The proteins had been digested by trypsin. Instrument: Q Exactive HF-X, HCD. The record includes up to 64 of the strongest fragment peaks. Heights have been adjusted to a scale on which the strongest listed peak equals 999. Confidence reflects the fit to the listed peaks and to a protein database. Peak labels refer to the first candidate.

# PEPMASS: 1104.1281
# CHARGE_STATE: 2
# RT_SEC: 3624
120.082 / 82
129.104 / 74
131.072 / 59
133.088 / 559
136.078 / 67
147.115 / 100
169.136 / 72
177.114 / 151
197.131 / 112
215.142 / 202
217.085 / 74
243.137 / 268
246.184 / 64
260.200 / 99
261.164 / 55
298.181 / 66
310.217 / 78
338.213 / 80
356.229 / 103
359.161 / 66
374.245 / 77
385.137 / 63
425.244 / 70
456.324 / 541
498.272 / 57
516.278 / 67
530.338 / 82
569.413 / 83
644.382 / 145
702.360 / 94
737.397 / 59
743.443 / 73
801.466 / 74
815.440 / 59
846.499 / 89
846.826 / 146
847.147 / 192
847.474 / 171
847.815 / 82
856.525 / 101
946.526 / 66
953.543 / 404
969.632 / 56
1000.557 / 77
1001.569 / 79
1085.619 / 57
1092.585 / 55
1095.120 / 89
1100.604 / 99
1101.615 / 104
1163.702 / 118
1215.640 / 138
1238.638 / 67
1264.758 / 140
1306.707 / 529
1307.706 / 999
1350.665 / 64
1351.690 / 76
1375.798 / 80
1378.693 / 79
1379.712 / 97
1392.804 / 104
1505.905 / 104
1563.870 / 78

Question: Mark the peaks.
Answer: y1 +K = 147.115, y2 +V = 246.184, y3 +Q = 374.245, y5 +GV = 530.338, y6 +N = 644.382, y7 +V = 743.443, y8 +L = 856.525, y9 +I = 969.632, y11 +GH = 1163.702, y12 +T = 1264.758, y13 +Q = 1392.804, y14 +L = 1505.905, y15++ +W = 846.499, y17++ +AE = 946.526, b5 = 516.278, b6 +W = 702.360, b7 +L = 815.440, b11 = 1238.638, b12 +I = 1351.690, b14 +LV = 1563.870, y1-H2O = 129.104, y13-NH3 = 1375.798, b3-H2O = 298.181, precursor-H2O++ = 1095.120

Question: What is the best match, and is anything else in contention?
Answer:
1. TTLAEWLQTGHILVNGVQVK	confident

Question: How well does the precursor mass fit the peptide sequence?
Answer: The calculated m/z equals 1104.1128; accordingly, the error equals +13.9 ppm.

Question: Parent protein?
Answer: Pseudouridine synthase (C122C_0330, A0A9Q3SXQ6, Leuconostoc gasicomitatum), residues 30 to 49.